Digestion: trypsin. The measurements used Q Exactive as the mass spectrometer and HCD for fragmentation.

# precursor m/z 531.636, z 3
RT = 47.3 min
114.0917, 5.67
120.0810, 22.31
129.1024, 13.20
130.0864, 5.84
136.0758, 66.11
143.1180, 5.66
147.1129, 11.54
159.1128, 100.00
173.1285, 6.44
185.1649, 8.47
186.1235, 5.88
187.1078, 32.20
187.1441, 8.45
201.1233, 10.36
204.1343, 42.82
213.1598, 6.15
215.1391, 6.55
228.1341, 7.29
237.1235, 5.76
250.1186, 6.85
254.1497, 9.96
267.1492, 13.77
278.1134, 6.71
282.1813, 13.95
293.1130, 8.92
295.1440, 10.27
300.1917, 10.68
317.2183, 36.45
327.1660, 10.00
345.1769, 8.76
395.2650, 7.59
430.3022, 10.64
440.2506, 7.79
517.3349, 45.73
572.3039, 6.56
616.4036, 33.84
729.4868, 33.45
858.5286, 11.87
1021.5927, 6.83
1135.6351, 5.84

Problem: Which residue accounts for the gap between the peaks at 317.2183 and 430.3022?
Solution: Between the peaks lies a gap of 113.0839, matching leucine or isoleucine (L/I), for which the residue mass is 113.0841.

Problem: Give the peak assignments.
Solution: 147.11 [y1 +K] | 204.13 [y2 +G] | 317.22 [y3 +I] | 159.11 [y3^2] | 430.30 [y4 +I] | 517.33 [y5 +S] | 616.40 [y6 +V] | 729.49 [y7 +L] | 858.53 [y8 +E] | 1021.59 [y9 +Y] | 1135.64 [y10 +N] | 187.11 [b2 +SV] | 345.18 [b4 +GT] | 572.30 [b6 +IN] | 129.10 [y1-H2O] | 130.09 [y1-NH3] | 186.12 [y2-H2O] | 300.19 [y3-NH3] | 327.17 [b4-H2O] | 440.25 [b5-H2O] | 173.13 [int(SI-CO)] | 185.16 [int(LV-CO)] | 187.14 [int(TI-CO)] | 201.12 [int(SI)] | 213.16 [int(LV)] | 215.14 [int(TI)] | 228.13 [int(IN)] | 250.12 [int(NY-CO)] | 278.11 [int(NY)] | 293.11 [int(YE)] | 136.08 [imm. Y]

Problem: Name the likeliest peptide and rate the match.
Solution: SVGTINYELVSIIGK - confident, 99%

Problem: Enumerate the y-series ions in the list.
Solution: y1, y2, y3, y4, y5, y6, y7, y8, y9 and y10.

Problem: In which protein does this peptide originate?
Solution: Alanine racemase (Cthe_2697, A3DIW7, Acetivibrio thermocellus), residues 357 to 371.